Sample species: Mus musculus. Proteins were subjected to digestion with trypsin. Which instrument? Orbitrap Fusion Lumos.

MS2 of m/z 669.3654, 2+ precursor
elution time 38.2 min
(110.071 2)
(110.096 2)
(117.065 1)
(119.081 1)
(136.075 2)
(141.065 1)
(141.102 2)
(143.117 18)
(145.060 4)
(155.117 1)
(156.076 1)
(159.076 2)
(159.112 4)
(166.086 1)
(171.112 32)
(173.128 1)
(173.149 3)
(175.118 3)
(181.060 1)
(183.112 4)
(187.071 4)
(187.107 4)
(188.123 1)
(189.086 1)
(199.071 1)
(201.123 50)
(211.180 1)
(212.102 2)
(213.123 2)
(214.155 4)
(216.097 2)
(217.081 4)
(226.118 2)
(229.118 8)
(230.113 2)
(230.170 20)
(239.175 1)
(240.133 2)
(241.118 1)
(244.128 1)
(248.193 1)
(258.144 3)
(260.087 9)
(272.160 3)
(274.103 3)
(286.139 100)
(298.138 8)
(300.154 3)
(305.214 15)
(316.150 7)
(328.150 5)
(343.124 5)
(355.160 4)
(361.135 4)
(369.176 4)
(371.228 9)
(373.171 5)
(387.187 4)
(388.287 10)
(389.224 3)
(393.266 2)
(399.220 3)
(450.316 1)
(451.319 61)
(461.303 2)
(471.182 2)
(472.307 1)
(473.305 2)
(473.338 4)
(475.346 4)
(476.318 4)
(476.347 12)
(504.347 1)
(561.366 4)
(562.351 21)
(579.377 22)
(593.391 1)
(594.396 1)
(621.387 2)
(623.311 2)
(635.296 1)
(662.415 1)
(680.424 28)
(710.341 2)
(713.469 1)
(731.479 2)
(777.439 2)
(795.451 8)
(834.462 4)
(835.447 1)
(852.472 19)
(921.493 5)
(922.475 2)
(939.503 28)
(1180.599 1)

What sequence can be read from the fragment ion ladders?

Neutral mass 1336.716 Da (precursor m/z 669.3654, 2+).

Reading from the C-terminal end, the y series starts at water plus a proton (19.018):
y1 451.319: +432.301 = K(+304.21)
y2 579.377: +128.058 = Q
y3 680.424: +101.047 = T
y4 795.451: +115.027 = D
y5 852.472: +57.021 = G
y6 939.503: +87.031 = S
The last y ion falls 398.22 short of MH+, which corresponds to residues left unassigned

b-ion series, N-terminus onward, starting at 1.007 (a proton):
b2 171.112: +170.105 = possibly A + V, or G + L/I
b3 286.139: +115.027 = D
b4 399.220: +113.081 = L/I

These steps get as far as [170.105 Da]DLSGDTQK(+304.21), leaving the gaps open. L is written for L/I.

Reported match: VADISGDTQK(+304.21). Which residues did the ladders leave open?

VA weighs 170.106, for the gap of 170.105.
The whole peptide comes to 1336.716 Da, against 1336.716 measured.

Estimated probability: 99%
Explained peaks:
286.139: b3
451.319: y1
201.123: IS internal
171.112: b2
680.424: y3
939.503: y6
579.377: y2
562.351: y2-NH3
852.472: y5
143.117: a2
305.214: intact tag
371.228: a4
260.087: SGD internal
795.451: y4
229.118: DI internal
298.138: DIS-H2O internal
316.150: DIS internal
921.493: y6-H2O
373.171: DISG internal
145.060: SG internal
361.135: SGDT internal
187.071: AD internal
183.112: IS-H2O internal
561.366: y2-H2O
217.081: DT internal
387.187: ADIS internal
834.462: y5-H2O
399.220: b4
258.144: a3
300.154: ADI internal
274.103: GDT internal
230.113: TQ internal
922.475: y6-NH3
777.439: y4-H2O
159.076: AD-CO internal
212.102: TQ-H2O internal
199.071: DT-H2O internal
662.415: y3-H2O
173.128: IS-CO internal
117.065: SG-CO internal
835.447: y5-NH3
189.086: DT-CO internal